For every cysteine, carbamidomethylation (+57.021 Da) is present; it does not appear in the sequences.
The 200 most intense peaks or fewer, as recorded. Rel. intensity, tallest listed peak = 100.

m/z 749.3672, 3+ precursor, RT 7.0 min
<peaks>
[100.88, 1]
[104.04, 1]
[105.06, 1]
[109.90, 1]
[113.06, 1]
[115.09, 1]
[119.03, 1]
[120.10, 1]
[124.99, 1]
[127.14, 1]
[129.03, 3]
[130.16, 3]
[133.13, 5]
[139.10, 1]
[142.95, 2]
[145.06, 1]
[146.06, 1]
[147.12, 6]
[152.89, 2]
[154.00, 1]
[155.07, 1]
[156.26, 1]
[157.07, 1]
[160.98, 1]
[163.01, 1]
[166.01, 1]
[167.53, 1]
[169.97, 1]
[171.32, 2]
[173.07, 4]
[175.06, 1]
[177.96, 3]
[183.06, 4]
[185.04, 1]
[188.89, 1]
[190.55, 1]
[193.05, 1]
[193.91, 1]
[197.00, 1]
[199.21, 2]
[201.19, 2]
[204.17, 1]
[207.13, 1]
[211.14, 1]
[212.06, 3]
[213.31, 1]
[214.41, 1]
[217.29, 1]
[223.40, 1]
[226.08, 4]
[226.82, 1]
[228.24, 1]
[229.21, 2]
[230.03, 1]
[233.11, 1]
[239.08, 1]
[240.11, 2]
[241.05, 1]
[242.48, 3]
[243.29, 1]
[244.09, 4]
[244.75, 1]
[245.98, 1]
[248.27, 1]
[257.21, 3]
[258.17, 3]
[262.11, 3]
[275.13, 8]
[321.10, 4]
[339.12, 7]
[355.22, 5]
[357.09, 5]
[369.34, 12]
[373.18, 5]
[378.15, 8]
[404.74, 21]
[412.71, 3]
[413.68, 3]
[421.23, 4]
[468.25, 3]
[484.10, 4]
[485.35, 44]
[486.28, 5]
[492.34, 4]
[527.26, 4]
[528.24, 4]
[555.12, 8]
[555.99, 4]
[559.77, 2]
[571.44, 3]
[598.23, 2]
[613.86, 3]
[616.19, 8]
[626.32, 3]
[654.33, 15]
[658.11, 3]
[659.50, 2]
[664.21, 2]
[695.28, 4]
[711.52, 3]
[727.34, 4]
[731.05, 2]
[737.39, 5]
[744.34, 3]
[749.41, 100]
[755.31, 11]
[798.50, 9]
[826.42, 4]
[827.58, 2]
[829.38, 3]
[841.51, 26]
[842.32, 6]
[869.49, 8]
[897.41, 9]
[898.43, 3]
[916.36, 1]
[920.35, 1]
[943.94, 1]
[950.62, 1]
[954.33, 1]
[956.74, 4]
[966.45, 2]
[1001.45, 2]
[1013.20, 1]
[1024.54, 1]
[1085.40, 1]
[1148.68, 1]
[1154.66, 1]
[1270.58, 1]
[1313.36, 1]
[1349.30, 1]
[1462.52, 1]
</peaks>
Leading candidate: RQAQAVTAASTCCPQMPLQK (prob. 99%)
Mods: only the fixed ones | Explained intensity: 44% | Backbone bonds with an ion: 12 of 19 | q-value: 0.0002 | Stretches of unproven order: R1-A5, S10-C12, P17-L18
Ion assignments:
* 147.12 = y1
* 275.13 = y2
* 485.35 = y4
* 616.19 = y5
* 744.34 = y6
* 841.51 = y7
* 421.23 = y7^2+
* 1001.45 = y8
* 555.12 = b5
* 654.33 = b6
* 755.31 = b7
* 378.15 = b7^2+
* 826.42 = b8
* 897.41 = b9
* 468.25 = y4-NH3
* 598.23 = y5-H2O
* 339.12 = b3-NH3
* 404.74 = b8-H2O^2+
* 966.45 = b10-H2O
* 527.26 = a5
* 798.50 = a8
* 869.49 = a9
* 104.04 = M immonium
* 486.28 = y4 isotope
* 827.58 = b8 isotope
* 842.32 = y7 isotope
* 898.43 = b9 isotope

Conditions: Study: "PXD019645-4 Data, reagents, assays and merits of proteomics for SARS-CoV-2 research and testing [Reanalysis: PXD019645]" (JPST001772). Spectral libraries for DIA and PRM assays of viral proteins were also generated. The protease used was trypsin. These spectra were measured on Orbitrap Fusion Lumos. The fragment scans are low resolution (about ±0.5 m/z).